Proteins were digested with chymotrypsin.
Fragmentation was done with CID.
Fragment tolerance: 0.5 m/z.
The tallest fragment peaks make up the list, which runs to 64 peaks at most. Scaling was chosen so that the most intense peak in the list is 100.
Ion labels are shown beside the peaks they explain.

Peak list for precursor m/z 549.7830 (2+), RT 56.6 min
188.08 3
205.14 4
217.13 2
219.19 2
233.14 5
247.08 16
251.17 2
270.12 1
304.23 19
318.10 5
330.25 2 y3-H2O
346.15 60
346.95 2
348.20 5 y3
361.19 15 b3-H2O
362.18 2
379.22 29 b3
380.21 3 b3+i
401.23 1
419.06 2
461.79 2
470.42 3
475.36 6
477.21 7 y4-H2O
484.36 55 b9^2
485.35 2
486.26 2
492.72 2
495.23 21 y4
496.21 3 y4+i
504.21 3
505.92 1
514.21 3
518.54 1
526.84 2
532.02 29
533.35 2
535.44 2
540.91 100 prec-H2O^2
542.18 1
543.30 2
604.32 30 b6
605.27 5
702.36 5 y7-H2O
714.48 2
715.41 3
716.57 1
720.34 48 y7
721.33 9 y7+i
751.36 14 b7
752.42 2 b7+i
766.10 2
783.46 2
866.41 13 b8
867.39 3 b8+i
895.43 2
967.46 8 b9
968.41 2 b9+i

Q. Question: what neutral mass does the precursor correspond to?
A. With 1.00728 as the proton mass, (m/z − 1.00728) × 2 = 1097.551 Da.

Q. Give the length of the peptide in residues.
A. Length: 10 residues.

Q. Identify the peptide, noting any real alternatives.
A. HIQPGAFDTL 0.99

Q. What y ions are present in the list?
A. y3, y4 and y7.

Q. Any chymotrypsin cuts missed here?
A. 1, on the C-terminal side of F7.